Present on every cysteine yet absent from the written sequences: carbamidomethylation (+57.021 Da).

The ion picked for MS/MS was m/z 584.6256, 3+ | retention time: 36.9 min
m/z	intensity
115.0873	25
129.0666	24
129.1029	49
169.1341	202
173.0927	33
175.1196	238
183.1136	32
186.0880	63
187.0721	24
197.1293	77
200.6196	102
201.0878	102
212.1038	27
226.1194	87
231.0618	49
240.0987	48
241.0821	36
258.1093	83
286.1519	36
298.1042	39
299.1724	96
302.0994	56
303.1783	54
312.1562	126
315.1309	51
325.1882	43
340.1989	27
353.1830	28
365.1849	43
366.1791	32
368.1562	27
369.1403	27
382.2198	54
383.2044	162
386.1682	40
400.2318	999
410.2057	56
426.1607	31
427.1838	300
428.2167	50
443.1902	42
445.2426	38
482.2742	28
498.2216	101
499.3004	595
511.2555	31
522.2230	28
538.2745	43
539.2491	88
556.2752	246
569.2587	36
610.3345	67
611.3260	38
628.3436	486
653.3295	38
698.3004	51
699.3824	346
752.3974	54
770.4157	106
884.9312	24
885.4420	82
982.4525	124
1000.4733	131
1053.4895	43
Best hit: IGQEQPVDDAAEVPQR (confidence 0.99)
Chemical formula: C73H118N22O28 | Theoretical neutral mass: 1750.8486 Da | Matched intensity: 90% | Backbone bonds with an ion: 13 of 15 | Source protein: Protein OS-9 (OS9, Q13438) | Position in protein: 383-398 | Protein's organism: Homo sapiens | Observed mass: 1750.855 Da
What each peak is: 169.1341 = PV-28 internal, 173.0927 = AE-28 internal, 175.1196 = y(1), 186.0880 = GQ internal, 187.0721 = DA internal, 197.1293 = PV internal, 200.6196 = y(3)^2, 201.0878 = AE internal, 226.1194 = QP internal, 231.0618 = DD internal, 240.0987 = QE-18 internal, 258.1093 = QE internal, 286.1519 = y(2)-17, 299.1724 = b(3), 302.0994 = DDA internal, 303.1783 = y(2), 312.1562 = PVD internal, 315.1309 = GQE internal, 325.1882 = QPV internal, 368.1562 = QEQ-18 internal, 382.2198 = y(3)-18, 383.2044 = y(3)-17, 386.1682 = QEQ internal, 400.2318 = y(3), 410.2057 = b(4)-18, 427.1838 = PVDD internal, 428.2167 = b(4), 443.1902 = GQEQ internal, 482.2742 = y(4)-17, 498.2216 = PVDDA internal, 499.3004 = y(4), 539.2491 = b(5)-17, 556.2752 = b(5), 569.2587 = PVDDAA internal, 610.3345 = y(5)-18, 628.3436 = y(5), 653.3295 = b(6), 699.3824 = y(6), 752.3974 = b(7), 770.4157 = y(7), 885.4420 = y(8), 982.4525 = b(9), 1000.4733 = y(9), 1053.4895 = b(10)

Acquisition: The sample was prepared from Homo sapiens. Fragmentation | HCD.